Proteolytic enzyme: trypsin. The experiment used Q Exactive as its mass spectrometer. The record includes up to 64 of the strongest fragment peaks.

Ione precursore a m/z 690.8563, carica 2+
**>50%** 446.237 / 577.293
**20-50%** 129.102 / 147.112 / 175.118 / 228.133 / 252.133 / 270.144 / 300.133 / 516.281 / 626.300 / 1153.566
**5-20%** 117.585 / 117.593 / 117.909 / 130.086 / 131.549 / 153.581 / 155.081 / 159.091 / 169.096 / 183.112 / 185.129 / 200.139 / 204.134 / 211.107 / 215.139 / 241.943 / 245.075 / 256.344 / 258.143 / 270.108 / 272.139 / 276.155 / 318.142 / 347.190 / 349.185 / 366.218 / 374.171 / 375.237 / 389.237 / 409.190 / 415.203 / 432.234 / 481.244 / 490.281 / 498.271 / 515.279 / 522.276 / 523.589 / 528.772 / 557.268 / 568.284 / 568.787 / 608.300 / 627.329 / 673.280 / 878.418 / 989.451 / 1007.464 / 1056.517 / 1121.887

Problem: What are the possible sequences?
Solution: INPGDKEHTLEK
Confidence in the match: very strong

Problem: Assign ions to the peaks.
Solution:
129.102 y1-H2O
130.086 y1-NH3
147.112 y1
200.139 a2
211.107 b2-NH3
228.133 b2
258.143 y2-H2O
270.108 internal PGD
276.155 y2
389.237 y3
490.281 y4
528.772 y9(2+)
568.284 y10-H2O(2+)
568.787 y10-NH3(2+)
577.293 y10(2+)
608.300 b6-NH3
1056.517 y9
1153.566 y10

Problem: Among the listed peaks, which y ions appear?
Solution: y1, y2, y3, y4, y9 and y10.

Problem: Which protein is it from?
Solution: UDP-glucose/GDP-mannose dehydrogenase family protein (NITMOv2_3370, A0A0K2GGL3), residues 155 to 166.

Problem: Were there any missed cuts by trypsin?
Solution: Cleavage did not occur after K6; the total is 1.